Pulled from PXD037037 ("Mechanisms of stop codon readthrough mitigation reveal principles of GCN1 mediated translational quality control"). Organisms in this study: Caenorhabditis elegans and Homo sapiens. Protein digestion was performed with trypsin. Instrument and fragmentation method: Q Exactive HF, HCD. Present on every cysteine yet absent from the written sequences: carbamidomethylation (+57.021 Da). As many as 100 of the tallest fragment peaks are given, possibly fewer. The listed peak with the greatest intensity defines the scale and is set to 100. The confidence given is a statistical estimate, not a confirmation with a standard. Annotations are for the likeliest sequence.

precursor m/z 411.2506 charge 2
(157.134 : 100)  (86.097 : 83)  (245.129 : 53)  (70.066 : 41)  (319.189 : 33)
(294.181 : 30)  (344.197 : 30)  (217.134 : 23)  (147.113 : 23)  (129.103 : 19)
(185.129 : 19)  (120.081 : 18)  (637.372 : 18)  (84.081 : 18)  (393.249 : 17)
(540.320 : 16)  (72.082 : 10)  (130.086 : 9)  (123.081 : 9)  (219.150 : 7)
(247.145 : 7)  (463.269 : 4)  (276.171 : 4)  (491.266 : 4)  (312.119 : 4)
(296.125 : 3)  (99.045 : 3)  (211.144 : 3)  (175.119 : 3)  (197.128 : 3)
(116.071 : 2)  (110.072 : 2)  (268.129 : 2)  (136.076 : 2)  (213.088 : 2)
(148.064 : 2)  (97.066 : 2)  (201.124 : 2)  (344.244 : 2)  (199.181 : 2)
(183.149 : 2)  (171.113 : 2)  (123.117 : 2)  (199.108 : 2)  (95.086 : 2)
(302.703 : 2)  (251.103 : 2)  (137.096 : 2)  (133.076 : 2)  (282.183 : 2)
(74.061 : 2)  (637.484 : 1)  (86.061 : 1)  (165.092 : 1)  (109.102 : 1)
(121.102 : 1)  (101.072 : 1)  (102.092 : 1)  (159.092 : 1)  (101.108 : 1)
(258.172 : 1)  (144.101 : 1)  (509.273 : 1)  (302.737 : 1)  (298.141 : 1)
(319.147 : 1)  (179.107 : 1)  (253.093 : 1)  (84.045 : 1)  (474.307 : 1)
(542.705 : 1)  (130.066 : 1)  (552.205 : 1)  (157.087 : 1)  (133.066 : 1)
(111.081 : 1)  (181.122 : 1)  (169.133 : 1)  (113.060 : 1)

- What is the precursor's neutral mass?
  Applying (m/z − 1.00728) × 2 yields 820.487 Da.

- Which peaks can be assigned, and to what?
    147.113 y1 +K
  294.181 y2 +F
  393.249 y3 +V
  540.320 y4 +F
  637.372 y5 +P
  319.189 y5++
  185.129 b2 +AL
  282.183 b3 +P
  129.103 y1-H2O
  130.086 y1-NH3
  276.171 y2-H2O
  157.134 a2
  183.149 int(LP-CO)
  211.144 int(LP)
  217.134 int(PF-CO)
  219.150 int(FV-CO)
  245.129 int(PF)
  247.145 int(FV)
  344.197 int(PFV)
  491.266 int(PFVF)
  70.066 Imm-P
  72.082 Imm-V
  84.081 Imm-K-NH3
  86.097 Imm-L/I
  101.108 Imm-K
  120.081 Imm-F

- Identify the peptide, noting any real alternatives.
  {"ALPFVFK": 0.90}

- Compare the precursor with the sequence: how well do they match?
  By calculation the m/z is 411.2496, which means an error of +2.4 ppm.

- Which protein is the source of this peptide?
  Sulfhydryl oxidase (CELE_F47B7.2, H2KZY5, Caenorhabditis elegans), residues 538 to 544.